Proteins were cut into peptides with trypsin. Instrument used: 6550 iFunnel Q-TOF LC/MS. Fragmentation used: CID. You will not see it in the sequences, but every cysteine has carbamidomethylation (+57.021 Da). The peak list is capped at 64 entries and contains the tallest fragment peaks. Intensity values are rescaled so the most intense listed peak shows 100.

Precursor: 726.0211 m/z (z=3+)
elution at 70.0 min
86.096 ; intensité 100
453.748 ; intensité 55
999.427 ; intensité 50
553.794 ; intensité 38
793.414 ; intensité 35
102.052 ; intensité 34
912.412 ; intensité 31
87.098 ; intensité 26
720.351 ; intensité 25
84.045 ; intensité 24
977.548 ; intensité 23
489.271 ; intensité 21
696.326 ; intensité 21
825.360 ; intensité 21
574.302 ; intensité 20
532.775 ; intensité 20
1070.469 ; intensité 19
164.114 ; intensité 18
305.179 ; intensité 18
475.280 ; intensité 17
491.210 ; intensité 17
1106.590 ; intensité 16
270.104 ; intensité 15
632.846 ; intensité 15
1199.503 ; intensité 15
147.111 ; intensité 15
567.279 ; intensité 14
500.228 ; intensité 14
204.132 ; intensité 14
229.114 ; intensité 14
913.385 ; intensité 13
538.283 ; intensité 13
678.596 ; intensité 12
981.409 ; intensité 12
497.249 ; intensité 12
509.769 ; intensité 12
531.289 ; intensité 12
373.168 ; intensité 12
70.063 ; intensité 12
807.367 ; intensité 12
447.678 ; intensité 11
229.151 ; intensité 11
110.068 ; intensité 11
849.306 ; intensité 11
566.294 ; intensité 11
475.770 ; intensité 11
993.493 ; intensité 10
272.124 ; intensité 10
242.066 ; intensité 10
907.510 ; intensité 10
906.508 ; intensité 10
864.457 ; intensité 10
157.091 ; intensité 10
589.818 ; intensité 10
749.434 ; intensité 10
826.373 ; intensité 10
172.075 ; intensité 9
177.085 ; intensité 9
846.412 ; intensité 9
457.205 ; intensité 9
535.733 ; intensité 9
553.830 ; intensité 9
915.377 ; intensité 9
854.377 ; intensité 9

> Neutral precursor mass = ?
The calculation (m/z − 1.00728) × 3 returns 2175.041 Da.

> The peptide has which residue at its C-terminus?
K = lysine.

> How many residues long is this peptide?
21 residues in total.

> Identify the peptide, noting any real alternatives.
LDSHLGGLLAEASSEEDFTGK (confident, 99%)

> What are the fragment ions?
84.045 = imm(E-H2O), 86.096 = imm(L/I), 110.068 = imm(H), 147.111 = y1, 204.132 = y2, 229.114 = b2, 272.124 = internal-AEA, 305.179 = y3, 453.748 = b9 2+, 489.271 = b10 2+, 491.210 = y9-H2O 2+, 535.733 = y10 2+, 553.794 = b11 2+, 566.294 = b5, 567.279 = y5, 696.326 = y6, 720.351 = precursor-NH3 3+, 793.414 = b8, 807.367 = y7-H2O, 825.360 = y7, 906.508 = b9, 907.510 = b9 isotope, 912.412 = y8, 977.548 = b10, 981.409 = y9-H2O, 999.427 = y9, 1070.469 = y10, 1106.590 = b11, 1199.503 = y11

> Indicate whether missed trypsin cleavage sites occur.
Zero missed sites.

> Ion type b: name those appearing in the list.
b2, b5, b8, b9, b10 and b11.